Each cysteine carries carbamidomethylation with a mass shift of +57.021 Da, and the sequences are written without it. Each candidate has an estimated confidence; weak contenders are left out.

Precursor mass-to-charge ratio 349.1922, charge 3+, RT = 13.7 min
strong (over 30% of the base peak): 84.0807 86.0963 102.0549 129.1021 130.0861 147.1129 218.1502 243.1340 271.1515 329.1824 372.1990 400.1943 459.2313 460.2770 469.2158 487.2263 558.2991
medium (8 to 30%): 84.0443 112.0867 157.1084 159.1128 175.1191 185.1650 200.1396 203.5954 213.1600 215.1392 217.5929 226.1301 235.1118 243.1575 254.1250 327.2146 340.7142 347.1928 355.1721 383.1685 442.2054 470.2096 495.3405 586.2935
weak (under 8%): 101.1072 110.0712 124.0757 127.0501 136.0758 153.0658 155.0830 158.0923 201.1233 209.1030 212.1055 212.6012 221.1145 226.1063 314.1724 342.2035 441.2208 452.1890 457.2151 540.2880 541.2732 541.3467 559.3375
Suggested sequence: RNESVLEAK [99%]
Modified residues: none; Calculated monoisotopic mass: 1044.5564 Da; Share of listed intensity explained: 83%; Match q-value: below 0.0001; Taxon: Toxoplasma gondii
Labelled peaks:
- 147.1129: y1+
- 218.1502: y2+
- 347.1928: y3+
- 460.2770: y4+
- 271.1515: b2+
- 400.1943: b3+
- 487.2263: b4+
- 586.2935: b5+
- 129.1021: y1-H2O+
- 130.0861: y1-NH3+
- 200.1396: y2-H2O+
- 201.1233: y2-NH3+
- 329.1824: y3-H2O+
- 254.1250: b2-NH3+
- 383.1685: b3-NH3+
- 469.2158: b4-H2O+
- 235.1118: b4-H2O++
- 243.1575: a2+
- 372.1990: a3+
- 459.2313: a4+
- 558.2991: a5+
- 185.1650: internal VL-CO
- 213.1600: internal VL
- 215.1392: internal LE-CO
- 243.1340: internal LE
- 314.1724: internal LEA
- 342.2035: internal VLE
- 84.0443: imm E-H2O
- 84.0807: imm K-NH3
- 86.0963: imm L/I
- 101.1072: imm K
- 102.0549: imm E
- 112.0867: imm R-NH3

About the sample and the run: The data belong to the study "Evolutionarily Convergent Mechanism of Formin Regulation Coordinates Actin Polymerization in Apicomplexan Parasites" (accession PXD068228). The sample originates from Toxoplasma gondii ME49. Sample details: strain: ME49; extract: in-gel tryptic digest. Protease: trypsin. Spectrometer: Orbitrap Eclipse.